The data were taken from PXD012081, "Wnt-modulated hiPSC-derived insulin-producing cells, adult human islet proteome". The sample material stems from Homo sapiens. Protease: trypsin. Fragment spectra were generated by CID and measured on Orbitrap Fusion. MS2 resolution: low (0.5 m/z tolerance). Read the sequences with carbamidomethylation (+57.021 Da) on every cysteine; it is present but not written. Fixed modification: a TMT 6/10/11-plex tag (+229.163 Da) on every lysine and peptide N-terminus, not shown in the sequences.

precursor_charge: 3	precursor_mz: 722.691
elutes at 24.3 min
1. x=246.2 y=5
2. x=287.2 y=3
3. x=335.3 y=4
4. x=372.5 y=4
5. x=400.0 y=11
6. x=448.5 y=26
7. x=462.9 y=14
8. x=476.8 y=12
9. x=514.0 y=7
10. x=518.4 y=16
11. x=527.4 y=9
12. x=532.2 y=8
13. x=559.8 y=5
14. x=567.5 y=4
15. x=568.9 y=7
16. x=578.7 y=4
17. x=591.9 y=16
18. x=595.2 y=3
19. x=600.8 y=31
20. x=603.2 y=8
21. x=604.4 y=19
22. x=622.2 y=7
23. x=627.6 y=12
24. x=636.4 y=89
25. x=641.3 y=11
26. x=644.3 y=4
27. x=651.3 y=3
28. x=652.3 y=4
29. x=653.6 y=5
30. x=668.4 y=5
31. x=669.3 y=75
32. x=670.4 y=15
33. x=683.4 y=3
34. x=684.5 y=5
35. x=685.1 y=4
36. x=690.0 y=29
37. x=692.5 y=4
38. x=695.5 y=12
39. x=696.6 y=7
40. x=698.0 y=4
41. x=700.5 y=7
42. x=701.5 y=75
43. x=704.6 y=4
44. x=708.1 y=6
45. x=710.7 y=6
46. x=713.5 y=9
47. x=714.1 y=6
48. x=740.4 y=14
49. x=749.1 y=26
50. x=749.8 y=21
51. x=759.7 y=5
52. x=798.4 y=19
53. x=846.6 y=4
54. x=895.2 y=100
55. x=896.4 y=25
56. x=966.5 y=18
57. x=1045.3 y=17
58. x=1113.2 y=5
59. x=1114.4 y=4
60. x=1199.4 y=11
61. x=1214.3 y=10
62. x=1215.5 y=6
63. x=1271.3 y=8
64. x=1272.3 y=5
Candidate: GTGSHPWTM(ox)APPPGSTPSR (99%)
Mods: oxidation on M9; Molecular formula: C91[13C]4H145N26[15N]O29S; Theoretical neutral mass: 2165.0527 Da; Matched intensity: 66%; Source protein: RNA-binding protein Musashi homolog 1 (MSI1, O43347); Precursor neutral mass: 2165.051 Da
Peak assignments: 287.2 b1, 335.3 b5++, 400.0 y8++, 448.5 y9++, 476.8 b7++, 527.4 b8++, 532.2 b4, 591.9 b9-H2O++, 600.8 b9++, 604.4 y6, 627.6 y18+++ or b10-H2O++, 636.4 b10++, 651.3 b5-H2O, 669.3 b5, 670.4 b5 M+1, 683.4 y7-H2O, 685.1 b11++, 701.5 y7, 740.4 y14-H2O++, 749.8 y14++, 798.4 y8, 895.2 y9, 896.4 y9 M+1, 966.5 y10